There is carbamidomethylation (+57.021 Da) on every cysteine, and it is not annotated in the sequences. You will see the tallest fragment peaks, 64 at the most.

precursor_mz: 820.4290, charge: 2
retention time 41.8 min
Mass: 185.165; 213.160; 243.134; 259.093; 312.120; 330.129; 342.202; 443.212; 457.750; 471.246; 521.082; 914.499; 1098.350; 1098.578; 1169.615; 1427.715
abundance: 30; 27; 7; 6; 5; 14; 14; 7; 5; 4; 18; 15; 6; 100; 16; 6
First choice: VIEEAPSPLLDEATR - 90%
Mods: none | Formula: C71H118N18O26 | Mass error: -1.8 ppm | Matched intensity: 89% | Backbone bonds with an ion: 5 of 14 | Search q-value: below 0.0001 | Measured neutral mass: 1638.843 Da | Order taken from the database: V1-I2, P6-S7, P8-R15
Fragment ions: 185.165 a2 | 213.160 b2 | 243.134 int. IE | 259.093 int. EE | 312.120 int. EEA-H2O | 330.129 int. EEA | 342.202 b3 | 443.212 int. IEEA | 457.750 y8++ | 471.246 b4 | 914.499 y8 | 1098.578 y10 | 1169.615 y11

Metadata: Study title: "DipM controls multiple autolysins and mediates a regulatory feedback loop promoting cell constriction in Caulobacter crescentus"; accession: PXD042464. organism=Caulobacter vibrioides. Sample details: strain: NA1000 derivative; material: cells; extract: anti-FLAG co-immunoprecipitation after formaldehyde crosslinking. The sample was digested using trypsin. Fragment spectra were generated by HCD and measured on Q Exactive Plus.